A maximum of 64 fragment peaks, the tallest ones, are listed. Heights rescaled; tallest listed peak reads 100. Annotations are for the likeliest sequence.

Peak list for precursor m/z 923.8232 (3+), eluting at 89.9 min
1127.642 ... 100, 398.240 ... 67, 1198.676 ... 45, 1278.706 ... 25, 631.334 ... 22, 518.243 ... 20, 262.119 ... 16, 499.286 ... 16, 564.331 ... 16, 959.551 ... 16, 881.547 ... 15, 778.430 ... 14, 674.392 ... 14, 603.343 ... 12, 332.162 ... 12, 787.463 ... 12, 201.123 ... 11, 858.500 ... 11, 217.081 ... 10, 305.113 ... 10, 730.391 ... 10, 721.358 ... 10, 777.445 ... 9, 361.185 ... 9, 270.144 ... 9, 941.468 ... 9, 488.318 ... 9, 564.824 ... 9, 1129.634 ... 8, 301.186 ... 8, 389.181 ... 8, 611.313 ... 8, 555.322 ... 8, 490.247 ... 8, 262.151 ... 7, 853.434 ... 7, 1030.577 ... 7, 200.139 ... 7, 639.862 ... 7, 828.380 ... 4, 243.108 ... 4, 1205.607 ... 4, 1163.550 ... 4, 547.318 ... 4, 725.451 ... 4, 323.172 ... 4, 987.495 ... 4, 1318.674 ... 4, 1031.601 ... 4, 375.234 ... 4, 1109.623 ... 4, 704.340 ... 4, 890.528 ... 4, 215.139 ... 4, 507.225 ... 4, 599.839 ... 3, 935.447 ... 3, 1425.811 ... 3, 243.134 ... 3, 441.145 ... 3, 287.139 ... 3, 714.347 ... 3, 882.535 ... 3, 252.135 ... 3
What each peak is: 375.234 -> y3 +VSR(me), 488.318 -> y4 +I, 603.343 -> y5 +D, 674.392 -> y6 +A, 787.463 -> y7 +L, 858.500 -> y8 +A, 959.551 -> y9 +T, 1030.577 -> y10 +A, 1127.642 -> y11 +P, 564.331 -> y11++, 1198.676 -> y12 +A, 599.839 -> y12++, 1425.811 -> y14 +NI, 777.445 -> y15++ +Q, 201.123 -> b2 +SL, 332.162 -> b3 +M, 518.243 -> b4 +W, 631.334 -> b5 +I, 730.391 -> b6 +V, 987.495 -> b8 +EQ, 1109.623 -> y11-H2O, 555.322 -> y11-H2O++, 490.247 -> a4, 243.108 -> internal QN, 252.135 -> internal PAT-H2O, 270.144 -> internal PAT
Top candidate: SLMWIVEQSAAQNIAPATALADIVSR(me)
Match confidence: about even, 50%
Other candidates: SLMWIVEQSAAQNIAPATALAD(me)IVSR (less likely, 15%)

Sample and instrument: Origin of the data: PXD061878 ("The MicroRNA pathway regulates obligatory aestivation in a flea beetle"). Sampled organism(s): Psylliodes chrysocephalus. Sample details: material: whole body, adult females (pool of 4). Digest: trypsin. Mass spectrometer: Q Exactive. Fragmentation method: HCD.